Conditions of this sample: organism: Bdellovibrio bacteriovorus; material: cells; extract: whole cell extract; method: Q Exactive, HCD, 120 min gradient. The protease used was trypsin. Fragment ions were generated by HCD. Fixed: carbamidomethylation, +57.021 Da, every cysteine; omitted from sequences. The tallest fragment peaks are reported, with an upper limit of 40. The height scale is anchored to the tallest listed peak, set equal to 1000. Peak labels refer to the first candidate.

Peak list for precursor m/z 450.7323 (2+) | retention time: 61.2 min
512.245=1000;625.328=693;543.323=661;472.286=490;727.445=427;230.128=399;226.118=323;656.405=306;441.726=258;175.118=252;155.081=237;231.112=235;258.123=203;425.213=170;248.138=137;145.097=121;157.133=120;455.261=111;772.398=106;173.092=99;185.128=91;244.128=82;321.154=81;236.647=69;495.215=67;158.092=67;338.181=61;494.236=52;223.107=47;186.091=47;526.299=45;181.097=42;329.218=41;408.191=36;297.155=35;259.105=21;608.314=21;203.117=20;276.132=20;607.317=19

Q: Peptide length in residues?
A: 7 residues in total.

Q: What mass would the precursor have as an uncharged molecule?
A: Multiplying (m/z − 1.00728) by 2 gives a neutral mass of 899.450 Da.

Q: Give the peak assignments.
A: 158.092 (y1-NH3), 175.118 (y1), 248.138 (a2), 258.123 (b2-H2O), 259.105 (b2-NH3), 276.132 (b2), 321.154 (y2-NH3), 338.181 (y2), 408.191 (y3-NH3), 425.213 (y3), 441.726 (parent-H2O++), 494.236 (y4-H2O), 495.215 (y4-NH3), 512.245 (y4), 607.317 (y5-H2O), 625.328 (y5), 772.398 (y6)

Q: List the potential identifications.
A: QFISSYR
Confidence: secure, 99%
Likely co-fragmented peptide: ATAIAPSLR, charge 2, m/z 450.27; its peaks: 173.092 (b2), 244.128 (b3), 472.286 (y4), 543.323 (y5), 656.405 (y6), 727.445 (y7)